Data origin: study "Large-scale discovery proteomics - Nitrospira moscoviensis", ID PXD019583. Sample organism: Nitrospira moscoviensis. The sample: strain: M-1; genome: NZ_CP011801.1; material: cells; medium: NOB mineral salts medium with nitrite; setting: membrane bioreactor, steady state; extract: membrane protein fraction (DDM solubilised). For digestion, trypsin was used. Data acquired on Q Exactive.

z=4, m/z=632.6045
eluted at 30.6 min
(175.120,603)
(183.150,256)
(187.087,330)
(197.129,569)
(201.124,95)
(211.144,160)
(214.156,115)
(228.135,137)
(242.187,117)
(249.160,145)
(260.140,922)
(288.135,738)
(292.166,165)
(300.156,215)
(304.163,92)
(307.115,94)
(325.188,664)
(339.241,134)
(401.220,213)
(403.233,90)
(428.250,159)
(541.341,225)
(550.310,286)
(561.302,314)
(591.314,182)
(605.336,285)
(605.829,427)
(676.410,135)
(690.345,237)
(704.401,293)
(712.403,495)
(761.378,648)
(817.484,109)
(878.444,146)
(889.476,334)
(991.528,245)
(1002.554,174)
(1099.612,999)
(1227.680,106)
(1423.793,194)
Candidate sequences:
1) TWIYKGELLPVQPLKAESALDR (very high)
Formula: C117H187N29O33
Theoretical neutral mass: 2526.3846 Da
Error: +1.7 ppm
Intensity explained: 85%
Cleavages seen: 14 of 21
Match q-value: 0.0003
Organism: Nitrospira moscoviensis
Neutral mass: 2526.389 Da
Stretches of unproven order: T1-W2, Y4-E7, P10-V11, S18-A19, L20-D21
Annotation:
m/z 175.120: y1
m/z 183.150: int LP-CO
m/z 197.129: int PV
m/z 211.144: int LP
m/z 228.135: int VQ
m/z 242.187: int LK
m/z 260.140: a2
m/z 288.135: b2
m/z 292.166: int YK
m/z 300.156: int GEL
m/z 325.188: int PVQ
m/z 339.241: int PLK
m/z 401.220: b3
m/z 403.233: y3
m/z 428.250: int KGEL
m/z 550.310: y10²⁺
m/z 561.302: y5
m/z 605.336: y11-H2O²⁺
m/z 605.829: y11-NH3²⁺
m/z 690.345: y6
m/z 712.403: y13²⁺
m/z 761.378: y7
m/z 878.444: b7
m/z 889.476: y8
m/z 991.528: b8
m/z 1002.554: y9
m/z 1099.612: y10
m/z 1227.680: y11
m/z 1423.793: y13